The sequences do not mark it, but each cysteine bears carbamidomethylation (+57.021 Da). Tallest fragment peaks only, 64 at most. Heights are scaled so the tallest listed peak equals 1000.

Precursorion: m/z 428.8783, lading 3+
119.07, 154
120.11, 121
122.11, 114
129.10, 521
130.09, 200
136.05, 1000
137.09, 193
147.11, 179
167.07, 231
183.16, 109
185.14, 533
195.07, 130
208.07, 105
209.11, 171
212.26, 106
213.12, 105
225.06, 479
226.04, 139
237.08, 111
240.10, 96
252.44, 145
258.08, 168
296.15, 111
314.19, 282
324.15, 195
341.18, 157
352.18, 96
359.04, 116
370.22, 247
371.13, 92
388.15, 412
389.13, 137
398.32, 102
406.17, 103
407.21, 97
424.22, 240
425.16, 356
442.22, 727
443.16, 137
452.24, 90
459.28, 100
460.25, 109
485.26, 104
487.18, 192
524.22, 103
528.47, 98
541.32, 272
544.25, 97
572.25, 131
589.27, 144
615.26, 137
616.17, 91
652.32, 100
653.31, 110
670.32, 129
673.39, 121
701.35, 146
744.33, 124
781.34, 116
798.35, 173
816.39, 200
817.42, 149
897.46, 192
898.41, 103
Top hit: YSHVQEVQER[Label:13C(6)15N(4)] - 0.99
Monoisotopic mass: 1283.6134 Da
Precursor mass error: -0.2 ppm
Intensity explained: 47%
Cleavages seen: 7 of 9
Neutral mass: 1283.613 Da
Order taken from the database: Y1-H3
Explained peaks:
* 136.05 = immonium Y
* 167.07 = y1-H2O
* 185.14 = y1
* 296.15 = y2-H2O
* 314.19 = y2
* 388.15 = b3
* 389.13 = b3 M+1
* 424.22 = y3-H2O
* 425.16 = y3-NH3
* 442.22 = y3
* 443.16 = y3 M+1
* 459.28 = a4
* 487.18 = b4
* 524.22 = y4-NH3
* 541.32 = y4
* 615.26 = b5
* 670.32 = y5
* 744.33 = b6
* 798.35 = y6
* 897.46 = y7
* 898.41 = y7 M+1

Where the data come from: The analysed material came from Homo sapiens. The data come from Orbitrap Fusion. MS2 resolution: low (0.5 m/z tolerance).